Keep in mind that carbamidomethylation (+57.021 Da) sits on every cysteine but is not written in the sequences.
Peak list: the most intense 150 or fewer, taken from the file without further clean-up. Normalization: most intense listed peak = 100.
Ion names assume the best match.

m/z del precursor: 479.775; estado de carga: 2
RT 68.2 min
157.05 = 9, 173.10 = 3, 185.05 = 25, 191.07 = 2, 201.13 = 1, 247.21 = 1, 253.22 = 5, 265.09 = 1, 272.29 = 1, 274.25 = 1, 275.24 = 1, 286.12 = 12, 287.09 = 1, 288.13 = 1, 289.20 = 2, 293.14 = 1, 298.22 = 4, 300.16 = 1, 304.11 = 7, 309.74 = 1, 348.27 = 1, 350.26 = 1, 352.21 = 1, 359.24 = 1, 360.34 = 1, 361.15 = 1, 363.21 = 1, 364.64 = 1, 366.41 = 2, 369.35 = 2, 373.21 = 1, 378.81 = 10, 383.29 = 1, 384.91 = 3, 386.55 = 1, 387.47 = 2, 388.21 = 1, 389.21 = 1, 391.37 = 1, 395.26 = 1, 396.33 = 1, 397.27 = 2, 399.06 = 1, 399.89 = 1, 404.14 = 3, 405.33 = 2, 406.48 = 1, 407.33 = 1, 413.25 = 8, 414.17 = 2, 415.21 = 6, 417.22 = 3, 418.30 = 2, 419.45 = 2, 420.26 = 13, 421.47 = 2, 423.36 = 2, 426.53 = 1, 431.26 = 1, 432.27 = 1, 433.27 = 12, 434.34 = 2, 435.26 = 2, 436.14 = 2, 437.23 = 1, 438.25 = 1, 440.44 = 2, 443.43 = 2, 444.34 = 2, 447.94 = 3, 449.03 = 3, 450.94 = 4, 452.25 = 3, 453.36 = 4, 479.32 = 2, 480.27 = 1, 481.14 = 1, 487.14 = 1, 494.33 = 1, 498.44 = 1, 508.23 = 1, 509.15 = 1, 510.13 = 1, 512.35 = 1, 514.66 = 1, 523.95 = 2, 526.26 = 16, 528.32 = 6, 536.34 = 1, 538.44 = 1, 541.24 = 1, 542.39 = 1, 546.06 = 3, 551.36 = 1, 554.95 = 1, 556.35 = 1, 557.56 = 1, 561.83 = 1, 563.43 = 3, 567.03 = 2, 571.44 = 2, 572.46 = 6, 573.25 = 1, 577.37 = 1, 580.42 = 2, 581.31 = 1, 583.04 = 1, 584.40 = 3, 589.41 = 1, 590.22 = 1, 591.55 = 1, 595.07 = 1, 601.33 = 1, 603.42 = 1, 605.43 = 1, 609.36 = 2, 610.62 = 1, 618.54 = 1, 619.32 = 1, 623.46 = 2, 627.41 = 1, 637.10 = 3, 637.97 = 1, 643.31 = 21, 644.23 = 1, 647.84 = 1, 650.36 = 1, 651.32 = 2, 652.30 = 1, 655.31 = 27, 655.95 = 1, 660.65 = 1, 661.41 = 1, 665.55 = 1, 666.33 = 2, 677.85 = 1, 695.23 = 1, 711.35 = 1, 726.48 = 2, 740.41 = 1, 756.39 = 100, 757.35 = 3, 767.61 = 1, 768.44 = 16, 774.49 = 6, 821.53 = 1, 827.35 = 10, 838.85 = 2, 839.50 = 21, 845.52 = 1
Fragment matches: 157.05: a2, 173.10: y2-H2O, 185.05: b2, 191.07: y2, 286.12: y3-H2O, 298.22: b3, 304.11: y3, 413.25: b4, 414.17: b4 M+1, 415.21: y4-H2O, 433.27: y4, 434.34: y4 M+1, 526.26: b5, 528.32: y5-H2O, 643.31: y6-H2O, 644.23: y6-H2O M+1, 655.31: b6, 756.39: y7-H2O, 757.35: y7-H2O M+1, 768.44: b7, 774.49: y7, 827.35: y8-H2O, 839.50: b8
Peptide: LALDLEIAT
P(correct): 0.90
Next best: LALDIEIAT (0.05)
The I/L forms fit the peaks equally well.
Chemical formula: C43H75N9O15 | Share of listed intensity explained: 60% | Bonds covered: 7 of 8 | Precursor neutral mass: 957.535 Da | Order not shown by the fragments: L1-A2

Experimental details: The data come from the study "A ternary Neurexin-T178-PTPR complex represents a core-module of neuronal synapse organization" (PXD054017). The study covers Mus musculus and Rattus norvegicus. Sample details: material: brain membrane fraction; treatment: affinity purification with anti-PTPRS; method: Orbitrap Elite, CID top10. enzyme=trypsin. Dissociation method: CID. MS2 resolution: low (0.5 m/z tolerance).